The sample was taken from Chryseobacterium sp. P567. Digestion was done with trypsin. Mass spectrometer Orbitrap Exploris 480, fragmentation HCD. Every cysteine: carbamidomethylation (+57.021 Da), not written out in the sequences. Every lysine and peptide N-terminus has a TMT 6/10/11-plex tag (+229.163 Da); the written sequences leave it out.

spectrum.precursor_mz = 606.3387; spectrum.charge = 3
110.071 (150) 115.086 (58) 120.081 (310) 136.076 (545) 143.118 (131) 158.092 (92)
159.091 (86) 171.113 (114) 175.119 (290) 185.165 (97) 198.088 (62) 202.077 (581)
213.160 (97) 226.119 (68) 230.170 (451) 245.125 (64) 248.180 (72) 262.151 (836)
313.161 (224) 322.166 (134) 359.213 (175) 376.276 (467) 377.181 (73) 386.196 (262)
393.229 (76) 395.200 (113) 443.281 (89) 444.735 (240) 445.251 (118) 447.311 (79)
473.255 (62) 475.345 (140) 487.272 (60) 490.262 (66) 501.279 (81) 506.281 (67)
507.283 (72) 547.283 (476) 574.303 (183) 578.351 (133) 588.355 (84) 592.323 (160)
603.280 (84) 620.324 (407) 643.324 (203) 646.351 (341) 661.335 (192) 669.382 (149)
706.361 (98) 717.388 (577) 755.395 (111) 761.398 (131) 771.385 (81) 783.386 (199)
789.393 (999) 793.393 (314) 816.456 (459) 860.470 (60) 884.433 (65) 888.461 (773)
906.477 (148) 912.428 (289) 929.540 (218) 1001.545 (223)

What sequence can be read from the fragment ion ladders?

The precursor ion at m/z 606.3387 carries charge 3+, so its neutral mass is 1815.994 Da.

y fragments, read from the C-terminus, starting with one water and one proton (19.018):
y1 175.119: +156.101 = R
y2 262.151: +87.032 = S
y3 377.181: +115.030 = a mass that would fit D
y4 490.262: +113.081 = L/I
y5 547.283: +57.021 = G
y6 646.351: +99.068 = V
y7 717.388: +71.037 = A
y8 816.456: +99.068 = V
y9 929.540: +113.084 = L/I
Last y -> MH+ (whole peptide): 887.46 = an open gap

From a start of one proton (1.007), the b ions read from the N-terminal end:
b1 359.213: +358.206 = E with the terminal +229.16
b2 473.255: +114.042 = N
b3 574.303: +101.048 = T
b4 661.335: +87.032 = S
b5 789.393: +128.058 = Q
b6 888.461: +99.068 = V
b7 1001.545: +113.084 = L/I

The steps fix ENTSQVLVAVGL[115.030 Da]SR, where a mass stands for residues that they leave open. Read L as L or I.

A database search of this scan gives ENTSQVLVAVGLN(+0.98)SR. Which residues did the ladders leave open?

115.030: N(+0.98), 115.027 by calculation
Total: 1815.989 Da calculated, 1815.994 Da from the precursor.

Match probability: 99%
Ions assigned: 143.118 int VA-CO, 158.092 y(1)-NH3, 171.113 int VA, 175.119 y(1), 185.165 int VL-CO, 213.160 int VL, 230.170 tag ion, 245.125 y(2)-NH3, 262.151 y(2), 359.213 b(1), 377.181 y(3), 473.255 b(2), 490.262 y(4), 547.283 y(5), 574.303 b(3), 643.324 b(4)-H2O, 646.351 y(6), 661.335 b(4), 717.388 y(7), 761.398 a(5), 771.385 b(5)-H2O, 789.393 b(5), 816.456 y(8), 860.470 a(6), 888.461 b(6), 929.540 y(9), 1001.545 b(7)